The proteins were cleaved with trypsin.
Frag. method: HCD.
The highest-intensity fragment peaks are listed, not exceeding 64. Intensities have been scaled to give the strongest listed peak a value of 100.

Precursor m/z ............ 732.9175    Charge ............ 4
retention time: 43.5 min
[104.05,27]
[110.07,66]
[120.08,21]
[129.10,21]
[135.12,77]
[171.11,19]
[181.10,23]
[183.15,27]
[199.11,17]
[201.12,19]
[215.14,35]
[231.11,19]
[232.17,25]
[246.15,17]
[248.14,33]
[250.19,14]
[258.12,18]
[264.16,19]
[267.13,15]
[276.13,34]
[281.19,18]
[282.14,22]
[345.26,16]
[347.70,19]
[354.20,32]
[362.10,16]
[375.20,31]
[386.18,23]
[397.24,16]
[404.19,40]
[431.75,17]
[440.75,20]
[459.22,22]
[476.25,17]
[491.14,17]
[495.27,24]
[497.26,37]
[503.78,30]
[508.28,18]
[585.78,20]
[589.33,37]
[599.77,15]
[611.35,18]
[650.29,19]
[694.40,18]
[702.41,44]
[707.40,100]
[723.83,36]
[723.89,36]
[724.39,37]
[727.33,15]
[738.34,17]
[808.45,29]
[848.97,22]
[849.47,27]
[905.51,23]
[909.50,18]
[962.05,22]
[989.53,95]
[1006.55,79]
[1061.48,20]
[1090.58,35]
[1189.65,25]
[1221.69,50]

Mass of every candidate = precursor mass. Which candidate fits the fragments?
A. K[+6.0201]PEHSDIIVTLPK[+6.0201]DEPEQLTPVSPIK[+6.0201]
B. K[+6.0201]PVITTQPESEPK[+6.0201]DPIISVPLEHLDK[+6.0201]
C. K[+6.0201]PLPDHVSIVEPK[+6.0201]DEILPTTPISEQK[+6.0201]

Answer: C, K[+6.0201]PLPDHVSIVEPK[+6.0201]DEILPTTPISEQK[+6.0201]. Ion types: b and y; matched: 1 for A, 1 for B and 19 for C.

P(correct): 99%
Peak annotations:
- 707.40: y6
- 1006.55: y9
- 135.12: y1-H2O
- 110.07: immonium H
- 1221.69: b11
- 702.41: int. PK[+6.0201]DEIL
- 497.26: y4
- 589.33: int. PK[+6.0201]DEI
- 354.20: y6++
- 503.78: y9++
- 808.45: y7
- 849.47: b15++ isotope
- 232.17: b2
- 181.10: int. PT-H2O
- 905.51: b16++
- 848.97: b15++
- 962.05: b17++
- 440.75: b8++
- 201.12: int. SI
- 171.11: int. PT-CO
- 264.16: y2-NH3
- 347.70: b6++
- 909.50: y8
- 694.40: b6
- 281.19: y2
- 611.35: b11++
- 476.25: int. EPK[+6.0201]D
- 199.11: int. PT
- 431.75: b8-H2O++
- 397.24: b7++
- 345.26: b3